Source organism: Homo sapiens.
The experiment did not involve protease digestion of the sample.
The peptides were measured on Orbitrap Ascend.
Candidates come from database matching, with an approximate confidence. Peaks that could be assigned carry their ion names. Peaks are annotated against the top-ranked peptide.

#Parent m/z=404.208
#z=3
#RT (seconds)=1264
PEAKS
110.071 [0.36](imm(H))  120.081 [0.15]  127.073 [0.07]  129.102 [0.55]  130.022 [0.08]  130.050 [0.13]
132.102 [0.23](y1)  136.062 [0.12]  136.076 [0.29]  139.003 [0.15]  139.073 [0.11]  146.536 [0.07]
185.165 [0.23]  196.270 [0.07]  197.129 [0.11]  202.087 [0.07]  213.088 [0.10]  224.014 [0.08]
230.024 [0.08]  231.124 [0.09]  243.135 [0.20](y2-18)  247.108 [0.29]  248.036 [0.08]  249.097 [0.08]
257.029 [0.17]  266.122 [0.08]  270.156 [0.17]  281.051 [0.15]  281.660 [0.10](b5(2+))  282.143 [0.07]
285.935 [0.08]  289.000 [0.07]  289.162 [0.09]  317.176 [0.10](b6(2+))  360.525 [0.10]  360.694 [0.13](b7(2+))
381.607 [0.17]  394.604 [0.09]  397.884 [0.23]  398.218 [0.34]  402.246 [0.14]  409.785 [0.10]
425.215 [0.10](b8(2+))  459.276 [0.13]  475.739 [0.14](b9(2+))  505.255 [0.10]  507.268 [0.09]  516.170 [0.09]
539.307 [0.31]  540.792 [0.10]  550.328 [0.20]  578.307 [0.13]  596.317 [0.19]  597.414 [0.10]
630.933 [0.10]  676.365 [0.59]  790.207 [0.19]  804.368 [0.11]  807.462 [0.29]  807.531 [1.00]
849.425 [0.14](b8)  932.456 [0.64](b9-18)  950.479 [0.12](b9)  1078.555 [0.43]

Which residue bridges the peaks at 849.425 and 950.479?
Observed 101.054, residue mass 101.048, matched to threonine (T).

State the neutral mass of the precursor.
Computed: 1209.602 Da. Method: (m/z − 1.00728) × 3.

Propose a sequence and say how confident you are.
KPAHQASETEL [99%]

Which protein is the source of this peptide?
Msx2-interacting protein (SPEN, Q96T58), residues 2205 to 2215.